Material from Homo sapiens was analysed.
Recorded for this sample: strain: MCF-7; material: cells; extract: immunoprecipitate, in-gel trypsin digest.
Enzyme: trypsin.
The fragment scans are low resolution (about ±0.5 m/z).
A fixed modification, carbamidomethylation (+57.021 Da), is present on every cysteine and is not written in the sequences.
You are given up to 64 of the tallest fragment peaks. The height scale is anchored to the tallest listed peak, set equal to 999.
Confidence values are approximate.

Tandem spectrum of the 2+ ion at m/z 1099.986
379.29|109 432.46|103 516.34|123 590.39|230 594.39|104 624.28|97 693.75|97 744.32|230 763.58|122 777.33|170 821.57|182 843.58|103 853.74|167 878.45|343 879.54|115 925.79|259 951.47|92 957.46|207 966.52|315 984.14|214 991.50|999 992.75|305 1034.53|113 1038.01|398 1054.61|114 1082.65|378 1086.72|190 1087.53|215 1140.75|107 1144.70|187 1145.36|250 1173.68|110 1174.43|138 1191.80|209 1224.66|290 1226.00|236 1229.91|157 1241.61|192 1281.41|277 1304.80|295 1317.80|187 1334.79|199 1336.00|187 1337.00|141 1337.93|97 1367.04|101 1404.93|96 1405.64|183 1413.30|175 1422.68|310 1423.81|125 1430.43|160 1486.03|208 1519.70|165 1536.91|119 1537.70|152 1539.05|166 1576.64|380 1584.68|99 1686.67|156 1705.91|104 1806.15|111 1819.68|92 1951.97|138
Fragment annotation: -
Sequence: unknown
Neutral mass: 2197.957 Da